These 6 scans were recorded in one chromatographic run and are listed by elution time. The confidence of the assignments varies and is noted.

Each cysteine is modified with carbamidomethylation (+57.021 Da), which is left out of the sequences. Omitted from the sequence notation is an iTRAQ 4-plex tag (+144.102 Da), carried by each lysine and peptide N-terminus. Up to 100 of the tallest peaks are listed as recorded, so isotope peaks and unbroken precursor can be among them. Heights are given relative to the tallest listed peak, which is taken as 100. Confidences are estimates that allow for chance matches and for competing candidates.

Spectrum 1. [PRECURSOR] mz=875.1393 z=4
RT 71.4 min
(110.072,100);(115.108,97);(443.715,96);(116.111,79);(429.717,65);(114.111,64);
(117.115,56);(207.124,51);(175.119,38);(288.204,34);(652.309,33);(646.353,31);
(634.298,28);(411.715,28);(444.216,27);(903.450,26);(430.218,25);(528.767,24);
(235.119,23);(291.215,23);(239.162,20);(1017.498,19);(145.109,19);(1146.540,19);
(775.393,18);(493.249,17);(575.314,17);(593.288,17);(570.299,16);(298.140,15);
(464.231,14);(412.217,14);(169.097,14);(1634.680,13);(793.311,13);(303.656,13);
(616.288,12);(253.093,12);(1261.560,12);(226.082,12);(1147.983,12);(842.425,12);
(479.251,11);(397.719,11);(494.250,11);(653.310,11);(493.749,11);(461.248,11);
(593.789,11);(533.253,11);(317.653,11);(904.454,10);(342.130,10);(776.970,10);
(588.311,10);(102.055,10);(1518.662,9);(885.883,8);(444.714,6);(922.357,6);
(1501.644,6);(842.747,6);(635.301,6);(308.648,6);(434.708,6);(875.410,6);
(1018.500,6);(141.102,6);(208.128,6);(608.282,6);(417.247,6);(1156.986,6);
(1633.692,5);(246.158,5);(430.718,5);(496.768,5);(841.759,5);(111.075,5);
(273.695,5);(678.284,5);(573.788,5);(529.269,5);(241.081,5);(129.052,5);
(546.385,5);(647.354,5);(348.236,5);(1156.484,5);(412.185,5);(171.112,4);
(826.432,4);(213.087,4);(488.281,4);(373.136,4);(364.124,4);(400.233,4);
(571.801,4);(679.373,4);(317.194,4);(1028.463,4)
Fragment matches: 175.119 y1 +R, 288.204 y2 +L, 417.247 y3 +E, 488.281 y4 +A, 575.314 y5 +S, 646.353 y6 +A, 775.393 y7 +E, 903.450 y9 +GA, 1017.498 y10 +N, 1146.540 y11 +E, 1261.560 y12 +D, 1518.662 y14 +EQ, 1633.692 y15 +D, 885.883 y16 2+ +H, 1156.484 y21 2+, 246.158 b1 +T, 317.194 b2 +A, 464.231 b3 +M[Oxidation], 652.309 b5 +ST, 443.715 b7 2+ +PH, 493.249 b8 2+ +V, 528.767 b9 2+ +A, 593.288 b10 2+ +E, 1501.644 y14-NH3, 400.233 b3-CH4SO, 533.253 b4-H2O, 588.311 b5-CH4SO, 634.298 b5-H2O, 434.708 b7-H2O 2+, 141.102 internal-PA-CO, 169.097 internal-PA, 171.112 internal-VA, 207.124 internal-PH-CO, 235.119 internal-PH, 253.093 internal-HD, 298.140 internal-AEP, 373.136 internal-DEQ, 102.055 immonium E, 110.072 immonium H, 145.109 whole tag, 114.111 tag reporter, 115.108 tag reporter, 116.111 tag reporter, 117.115 tag reporter, 111.075 immonium H M+1, 208.128 internal-PH-CO M+1, 444.216 b7 2+ M+1, 444.714 b7 2+ M+2, 493.749 b8 2+ M+1, 494.250 b8 2+ M+2, 529.269 b9 2+ M+1, 593.789 b10 2+ M+1, 635.301 b5-H2O M+1, 647.354 y6 M+1, 653.310 b5 M+1, 904.454 y9 M+1, 1018.500 y10 M+1, 1156.986 y21 2+ M+1
Ranked matches:
1) TAM[Oxidation]STPHVAEPAEN[Deamidated]EHDEQDENGAEASAELR isolated at M+1 [45%]
2) TAM[Oxidation]STPHVAEPAENEHDEQDENGAEASAELR isolated at M+2 [40%]
Observed mass: 3496.528 Da (M+1 peak)

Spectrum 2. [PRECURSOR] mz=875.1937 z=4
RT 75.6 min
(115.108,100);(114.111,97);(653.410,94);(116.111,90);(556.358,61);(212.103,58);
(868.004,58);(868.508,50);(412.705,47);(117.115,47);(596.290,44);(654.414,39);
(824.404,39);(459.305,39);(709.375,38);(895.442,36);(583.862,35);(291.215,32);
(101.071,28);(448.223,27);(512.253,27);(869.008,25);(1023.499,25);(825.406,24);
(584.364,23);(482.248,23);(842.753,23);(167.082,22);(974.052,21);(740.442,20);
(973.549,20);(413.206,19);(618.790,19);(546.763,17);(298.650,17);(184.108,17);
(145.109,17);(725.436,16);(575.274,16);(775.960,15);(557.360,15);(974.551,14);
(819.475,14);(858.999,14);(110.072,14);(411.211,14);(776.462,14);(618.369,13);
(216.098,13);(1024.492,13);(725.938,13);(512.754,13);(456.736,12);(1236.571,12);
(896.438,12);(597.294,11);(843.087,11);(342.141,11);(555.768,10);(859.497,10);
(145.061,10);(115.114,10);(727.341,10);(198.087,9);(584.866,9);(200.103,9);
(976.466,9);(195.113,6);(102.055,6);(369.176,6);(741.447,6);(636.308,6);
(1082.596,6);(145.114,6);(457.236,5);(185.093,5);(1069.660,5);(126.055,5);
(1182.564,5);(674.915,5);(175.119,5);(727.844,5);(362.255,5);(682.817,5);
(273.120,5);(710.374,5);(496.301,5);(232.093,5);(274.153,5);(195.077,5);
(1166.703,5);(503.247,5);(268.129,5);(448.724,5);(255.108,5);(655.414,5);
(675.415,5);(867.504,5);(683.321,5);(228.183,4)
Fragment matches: 291.215 y1 +K, 362.255 y2 +A, 459.305 y3 +P, 556.358 y4 +P, 653.410 y5 +P, 740.442 y6 +S, 1069.660 y8 +GK, 583.862 y9 2+ +P, 274.153 b1 +E, 411.211 b2 +H, 482.248 b3 +A, 596.290 b4 +N, 298.650 b4 2+, 709.375 b5 +I, 824.404 b6 +D, 412.705 b6 2+, 895.442 b7 +A, 448.223 b7 2+, 1023.499 b8 +Q, 512.253 b8 2+, 555.768 b9 2+ +S, 727.341 b13 2+, 618.369 y10-H3PO4 2+, 674.915 y11-H3PO4 2+, 725.436 y12-H3PO4 2+, 775.960 y13-H3PO4 2+, 819.475 y14-H3PO4 2+, 868.004 y15-H3PO4 2+, 973.549 y17-H3PO4 2+, 503.247 b8-H2O 2+, 546.763 b9-H2O 2+, 575.274 b10-H2O 2+, 1236.571 b11-H2O, 618.790 b11-H2O 2+, 682.817 b12-H2O 2+, 145.061 internal-SG, 167.082 internal-PS-H2O, 184.108 internal-PN-CO, 185.093 internal-PS, 195.113 internal-PP, 198.087 internal-QS-H2O, 200.103 internal-AQ, 212.103 internal-PN, 216.098 internal-QS, 232.093 internal-SGS, 255.108 internal-QSG-H2O, 273.120 internal-QSG, 101.071 immonium Q, 102.055 immonium E, 110.072 immonium H, 145.109 whole tag, 114.111 tag reporter, 115.108 tag reporter, 115.114 tag reporter, 116.111 tag reporter, 117.115 tag reporter, 413.206 b6 2+ M+1, 448.724 b7 2+ M+1, 512.754 b8 2+ M+1, 557.360 y4 M+1, 584.364 y9 2+ M+1, 584.866 y9 2+ M+2, 597.294 b4 M+1, 654.414 y5 M+1, 655.414 y5 M+2, 675.415 y11-H3PO4 2+ M+1, 683.321 b12-H2O 2+ M+1, 710.374 b5 M+1, 725.938 y12-H3PO4 2+ M+1, 727.844 b13 2+ M+1, 741.447 y6 M+1, 776.462 y13-H3PO4 2+ M+1, 825.406 b6 M+1, 868.508 y15-H3PO4 2+ M+1, 869.008 y15-H3PO4 2+ M+2, 896.438 b7 M+1, 974.052 y17-H3PO4 2+ M+1, 974.551 y17-H3PO4 2+ M+2
Ranked matches:
1) EHANIDAQSGSQAPNPSTTIS[Phospho]PGKSPPPAK isolated at M+1 [99%]
Modifications: phosphorylation on S21; Bond coverage: 18 of 29; Observed mass: 3496.746 Da (M+1 peak); Order not fixed by the main ion series: G10-A13, P14-S21, G23-K24

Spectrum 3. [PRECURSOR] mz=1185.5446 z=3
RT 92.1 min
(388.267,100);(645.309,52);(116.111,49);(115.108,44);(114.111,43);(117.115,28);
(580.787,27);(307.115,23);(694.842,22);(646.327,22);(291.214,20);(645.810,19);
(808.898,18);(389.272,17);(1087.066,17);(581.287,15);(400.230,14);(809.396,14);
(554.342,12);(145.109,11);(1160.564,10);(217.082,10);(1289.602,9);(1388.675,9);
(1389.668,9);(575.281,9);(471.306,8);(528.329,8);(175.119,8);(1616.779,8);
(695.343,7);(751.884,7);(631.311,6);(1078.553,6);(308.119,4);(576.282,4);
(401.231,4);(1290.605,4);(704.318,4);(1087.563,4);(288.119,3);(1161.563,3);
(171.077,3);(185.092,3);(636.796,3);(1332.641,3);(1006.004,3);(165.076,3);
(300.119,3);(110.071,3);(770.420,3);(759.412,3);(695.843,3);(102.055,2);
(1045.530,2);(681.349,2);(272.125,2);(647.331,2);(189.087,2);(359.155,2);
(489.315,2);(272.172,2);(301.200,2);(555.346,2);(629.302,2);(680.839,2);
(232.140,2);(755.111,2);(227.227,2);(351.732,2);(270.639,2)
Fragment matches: 291.214 y1 +K, 388.267 y2 +P, 489.315 y3 +T, 646.327 b4, 759.412 b5 +L, 1045.530 b8 +TQG, 1160.564 b9 +D, 580.787 b9 2+, 1289.602 b10 +E, 645.309 b10 2+, 1388.675 b11 +V, 694.842 b11 2+, 1616.779 b13 +ID, 808.898 b13 2+, 471.306 y3-H2O, 629.302 b4-NH3, 636.796 b10-NH3 2+, 171.077 internal-TS-H2O, 189.087 internal-TS, 217.082 internal-TD, 288.119 internal-SEA, 359.155 internal-AGET, 102.055 immonium E, 145.109 whole tag, 114.111 tag reporter, 115.108 tag reporter, 116.111 tag reporter, 117.115 tag reporter, 389.272 y2 M+1, 581.287 b9 2+ M+1, 645.810 b10 2+ M+1, 647.331 b4 M+1, 695.343 b11 2+ M+1, 695.843 b11 2+ M+2, 809.396 b13 2+ M+1, 1161.563 b9 M+1, 1290.605 b10 M+1, 1389.668 b11 M+1
Ranked matches:
1) ERTDLTQGDEVIDTTSEAGETSSTS[Phospho]ETTPK isolated at M+1 [15%]
2) ERTDLTQGDEVIDTTSEAGETSS[Phospho]TSETTPK isolated at M+1 [15%]
3) ERTDLTQGDEVIDTTSEAGETS[Phospho]STSETTPK isolated at M+1 [10%]
4) ERTDLTQGDEVIDTTSEAGETSSTSET[Phospho]TPK isolated at M+1 [10%]
Observed mass: 3553.612 Da (M+1 peak)

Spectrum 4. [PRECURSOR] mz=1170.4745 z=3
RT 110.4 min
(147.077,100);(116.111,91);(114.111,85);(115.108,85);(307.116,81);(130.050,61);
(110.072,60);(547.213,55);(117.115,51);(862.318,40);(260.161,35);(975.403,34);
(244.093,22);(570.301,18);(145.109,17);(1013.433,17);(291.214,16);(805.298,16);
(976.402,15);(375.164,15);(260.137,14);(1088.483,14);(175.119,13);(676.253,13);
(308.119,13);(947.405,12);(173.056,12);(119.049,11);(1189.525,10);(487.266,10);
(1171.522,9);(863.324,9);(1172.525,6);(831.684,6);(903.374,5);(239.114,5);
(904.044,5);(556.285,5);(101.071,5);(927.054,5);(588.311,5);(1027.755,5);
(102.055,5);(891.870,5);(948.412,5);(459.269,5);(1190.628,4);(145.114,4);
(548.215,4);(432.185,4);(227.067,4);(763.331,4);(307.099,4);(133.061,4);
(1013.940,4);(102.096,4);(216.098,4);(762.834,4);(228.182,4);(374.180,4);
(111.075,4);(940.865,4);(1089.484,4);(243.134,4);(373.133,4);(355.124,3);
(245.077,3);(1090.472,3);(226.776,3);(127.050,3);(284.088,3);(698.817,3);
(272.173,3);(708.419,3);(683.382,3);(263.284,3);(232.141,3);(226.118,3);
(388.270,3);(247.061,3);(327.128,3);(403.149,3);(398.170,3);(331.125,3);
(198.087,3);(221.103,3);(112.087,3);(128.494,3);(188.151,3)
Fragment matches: 147.077 y1 +Q, 260.161 y2 +L, 260.137 b1 +D, 375.164 b2 +D, 432.185 b3 +G, 547.213 b4 +D, 676.253 b5 +E, 805.298 b6 +E, 862.318 b7 +G, 975.403 b8 +L, 1088.483 b9 +L, 1189.525 b10 +T, 940.865 b15 2+, 130.050 y1-NH3, 243.134 y2-NH3, 762.834 b13-H3PO4 2+, 891.870 b15-H3PO4 2+, 232.141 a1, 947.405 a8, 173.056 internal-DG, 198.087 internal-SQ-H2O, 216.098 internal-SQ, 221.103 internal-TH-H2O, 227.067 internal-DE-H2O, 239.114 internal-TH, 244.093 internal-QD, 245.077 internal-DE, 331.125 internal-SQD, 373.133 internal-AEDG, 403.149 internal-DTDA, 101.071 immonium Q, 102.055 immonium E, 110.072 immonium H, 145.109 whole tag, 114.111 tag reporter, 115.108 tag reporter, 116.111 tag reporter, 117.115 tag reporter, 111.075 immonium H M+1, 548.215 b4 M+1, 763.331 b13-H3PO4 2+ M+1, 863.324 b7 M+1, 948.412 a8 M+1, 976.402 b8 M+1, 1089.484 b9 M+1
Ranked matches:
1) DDGDEEGLLTHS[Phospho]EEELEHSQDTDAEDGALQ isolated at M+1 [75%]
2) DDGDEEGLLTHS[Phospho]EEELEHSQ[Deamidated]DTDAEDGALQ [5%]
Observed mass: 3508.402 Da (M+1 peak)

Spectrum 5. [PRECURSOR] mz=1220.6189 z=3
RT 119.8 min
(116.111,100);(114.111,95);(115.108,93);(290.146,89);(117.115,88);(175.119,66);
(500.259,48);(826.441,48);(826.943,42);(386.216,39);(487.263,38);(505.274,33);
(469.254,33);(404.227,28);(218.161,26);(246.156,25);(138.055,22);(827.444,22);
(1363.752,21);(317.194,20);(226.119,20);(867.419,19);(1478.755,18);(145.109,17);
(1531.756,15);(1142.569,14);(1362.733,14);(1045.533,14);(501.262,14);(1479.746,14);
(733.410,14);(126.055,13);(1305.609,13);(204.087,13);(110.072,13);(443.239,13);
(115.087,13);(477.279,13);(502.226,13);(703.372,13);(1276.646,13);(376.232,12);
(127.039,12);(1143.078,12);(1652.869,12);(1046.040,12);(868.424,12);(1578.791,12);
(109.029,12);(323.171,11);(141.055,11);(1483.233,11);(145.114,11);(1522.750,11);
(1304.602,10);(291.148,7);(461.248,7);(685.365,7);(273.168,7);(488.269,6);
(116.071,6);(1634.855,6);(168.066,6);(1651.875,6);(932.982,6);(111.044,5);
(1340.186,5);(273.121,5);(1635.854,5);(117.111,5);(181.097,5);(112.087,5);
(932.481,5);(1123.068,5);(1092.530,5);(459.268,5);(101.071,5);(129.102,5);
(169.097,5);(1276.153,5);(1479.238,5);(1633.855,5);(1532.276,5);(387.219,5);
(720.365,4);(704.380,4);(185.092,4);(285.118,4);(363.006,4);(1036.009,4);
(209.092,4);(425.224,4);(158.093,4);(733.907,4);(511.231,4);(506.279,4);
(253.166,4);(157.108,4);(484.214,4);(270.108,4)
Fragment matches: 175.119 y1 +R, 290.146 y2 +D, 502.226 y4 +PD, 733.410 y13 2+, 1651.875 y15 +GE, 826.441 y15 2+, 932.481 y17 2+ +PN[Deamidated], 246.156 b1 +T, 317.194 b2 +A, 404.227 b3 +S, 505.274 b4 +T, 703.372 b6 +PT, 157.108 y1-H2O, 158.093 y1-NH3, 273.121 y2-NH3, 484.214 y4-H2O, 1633.855 y15-H2O, 1634.855 y15-NH3, 487.263 b4-H2O, 685.365 b6-H2O, 218.161 a1, 376.232 a3, 477.279 a4, 185.092 internal-SP, 226.119 internal-PQ, 270.108 internal-PN[Deamidated]G, 323.171 internal-PPQ, 101.071 immonium Q, 112.087 immonium R-NH3, 145.109 whole tag, 114.111 tag reporter, 115.108 tag reporter, 116.111 tag reporter, 117.111 tag reporter, 117.115 tag reporter, 291.148 y2 M+1, 488.269 b4-H2O M+1, 506.279 b4 M+1, 704.380 b6 M+1, 733.907 y13 2+ M+1, 826.943 y15 2+ M+1, 827.444 y15 2+ M+2, 932.982 y17 2+ M+1, 1635.854 y15-NH3 M+1, 1652.869 y15 M+1
Ranked matches:
1) TASTPTPPQTGGSLEPQPN[Deamidated]GESPQVAVIIRPDDR isolated at M+2 [90%]
Modifications: deamidation on N19; Bond coverage: 11 of 33; Observed mass: 3658.835 Da (M+2 peak); Order not fixed by the main ion series: P5-T6, P7-Q17, P18-N19, G20-E21, S22-R30, P31-D32

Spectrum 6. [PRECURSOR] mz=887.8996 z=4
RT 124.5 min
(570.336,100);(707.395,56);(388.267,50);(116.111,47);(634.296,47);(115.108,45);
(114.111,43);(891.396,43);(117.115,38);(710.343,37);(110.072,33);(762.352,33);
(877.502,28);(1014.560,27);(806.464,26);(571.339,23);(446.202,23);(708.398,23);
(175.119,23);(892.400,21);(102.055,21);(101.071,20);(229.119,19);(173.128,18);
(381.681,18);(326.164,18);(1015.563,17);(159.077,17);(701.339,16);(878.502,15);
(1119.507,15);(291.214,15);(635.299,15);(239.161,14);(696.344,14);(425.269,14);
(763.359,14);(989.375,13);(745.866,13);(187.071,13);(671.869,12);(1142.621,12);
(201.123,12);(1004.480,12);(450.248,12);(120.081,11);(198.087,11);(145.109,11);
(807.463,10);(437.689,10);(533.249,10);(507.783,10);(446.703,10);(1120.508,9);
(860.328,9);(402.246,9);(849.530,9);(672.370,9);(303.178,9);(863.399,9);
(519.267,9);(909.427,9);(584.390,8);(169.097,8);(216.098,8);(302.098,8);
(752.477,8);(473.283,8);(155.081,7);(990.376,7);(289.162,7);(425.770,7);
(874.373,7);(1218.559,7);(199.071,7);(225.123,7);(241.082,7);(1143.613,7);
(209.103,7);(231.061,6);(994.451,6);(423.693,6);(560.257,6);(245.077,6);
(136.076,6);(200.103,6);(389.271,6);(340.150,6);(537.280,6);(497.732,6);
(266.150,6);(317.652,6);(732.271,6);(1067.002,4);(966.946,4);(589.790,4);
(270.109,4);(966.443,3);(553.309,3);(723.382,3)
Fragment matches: 175.119 y1 +R, 289.162 y2 +N, 402.246 y3 +L, 473.283 y4 +A, 570.336 y5 +P, 707.395 y6 +H, 806.464 y7 +V, 877.502 y8 +A, 1014.560 y9 +H, 507.783 y9 2+, 1142.621 y10 +Q, 671.869 y12 2+ +SL, 966.443 y17 2+, 303.178 b2 +GT, 450.248 b3 +F, 732.271 b5 +S[Phospho]D, 860.328 b6 +Q, 989.375 b7 +E, 553.309 y5-NH3, 519.267 b4-H3PO4, 634.296 b5-H3PO4, 762.352 b6-H3PO4, 891.396 b7-H3PO4, 1004.480 b8-H3PO4, 1119.507 b9-H3PO4, 159.077 internal-DA-CO, 169.097 internal-PA, 173.128 internal-SL-CO, 187.071 internal-DA, 198.087 internal-QS-H2O, 200.103 internal-AQ, 201.123 internal-SL, 209.103 internal-HA, 216.098 internal-QS, 229.119 internal-LD, 231.061 internal-DD, 245.077 internal-DE, 101.071 immonium Q, 102.055 immonium E, 110.072 immonium H, 120.081 immonium F, 145.109 whole tag, 114.111 tag reporter, 115.108 tag reporter, 116.111 tag reporter, 117.115 tag reporter, 571.339 y5 M+1, 635.299 b5-H3PO4 M+1, 672.370 y12 2+ M+1, 708.398 y6 M+1, 763.359 b6-H3PO4 M+1, 807.463 y7 M+1, 878.502 y8 M+1, 892.400 b7-H3PO4 M+1, 966.946 y17 2+ M+1, 990.376 b7 M+1, 1015.563 y9 M+1, 1120.508 b9-H3PO4 M+1
Ranked matches:
1) GTFS[Phospho]DQELDAQSLDDEDDSLQHAVHPALNR isolated at M+1 [95%]
Modifications: phosphorylation on S4; Bond coverage: 17 of 29; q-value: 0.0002; Observed mass: 3547.569 Da (M+1 peak); Order not fixed by the main ion series: G1-T2, S4-D5, L8-L13, D14-D18, S19-L20

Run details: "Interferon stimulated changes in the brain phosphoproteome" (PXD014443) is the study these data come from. The biological source of the sample is Mus musculus. The sample: material: primary astrocytes; extract: singly phosphorylated peptides; fraction: 2. Protein digestion was performed with trypsin. Data were collected on Q Exactive.